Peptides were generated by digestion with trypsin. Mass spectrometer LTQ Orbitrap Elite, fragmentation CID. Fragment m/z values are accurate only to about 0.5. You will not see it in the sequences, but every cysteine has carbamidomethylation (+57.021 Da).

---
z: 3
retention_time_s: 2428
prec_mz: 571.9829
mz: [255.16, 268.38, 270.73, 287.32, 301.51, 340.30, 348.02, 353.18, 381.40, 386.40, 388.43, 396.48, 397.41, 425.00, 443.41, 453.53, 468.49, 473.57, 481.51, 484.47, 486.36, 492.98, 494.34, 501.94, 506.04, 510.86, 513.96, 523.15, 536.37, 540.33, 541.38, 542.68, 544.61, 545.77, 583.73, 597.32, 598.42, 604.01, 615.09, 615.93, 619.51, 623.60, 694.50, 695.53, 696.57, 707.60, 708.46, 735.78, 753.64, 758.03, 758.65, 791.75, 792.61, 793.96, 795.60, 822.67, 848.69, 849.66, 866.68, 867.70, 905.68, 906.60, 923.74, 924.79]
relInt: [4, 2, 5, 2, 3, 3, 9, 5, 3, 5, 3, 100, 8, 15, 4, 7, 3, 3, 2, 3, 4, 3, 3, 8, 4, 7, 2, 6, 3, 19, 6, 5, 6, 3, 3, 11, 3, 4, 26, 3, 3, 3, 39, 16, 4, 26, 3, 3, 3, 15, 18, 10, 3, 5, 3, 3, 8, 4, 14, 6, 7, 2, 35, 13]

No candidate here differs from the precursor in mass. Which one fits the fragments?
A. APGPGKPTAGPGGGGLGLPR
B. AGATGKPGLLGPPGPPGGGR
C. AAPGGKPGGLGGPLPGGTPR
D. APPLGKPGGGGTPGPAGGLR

It's B: AGATGKPGLLGPPGPPGGGR.

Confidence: 0.99
Labelled peaks: 348.02 (y8(2+)) | 396.48 (y9(2+)) | 425.00 (y10(2+) or b10-18(2+)) | 443.41 (y5) | 481.51 (y11(2+)) | 486.36 (b6) | 501.94 (b12-18(2+)) | 540.33 (y6) | 541.38 (y6+i) | 597.32 (y7) | 598.42 (y7+i) | 615.09 (y14(2+)) | 694.50 (y8) | 695.53 (y8+i) | 707.60 (y16(2+)) | 753.64 (b9) | 758.03 (y17(2+)) | 791.75 (y9) | 792.61 (y9+i) | 848.69 (y10) | 849.66 (y10+i) | 866.68 (b10) | 867.70 (b10+i) | 923.74 (b11) | 924.79 (b11+i)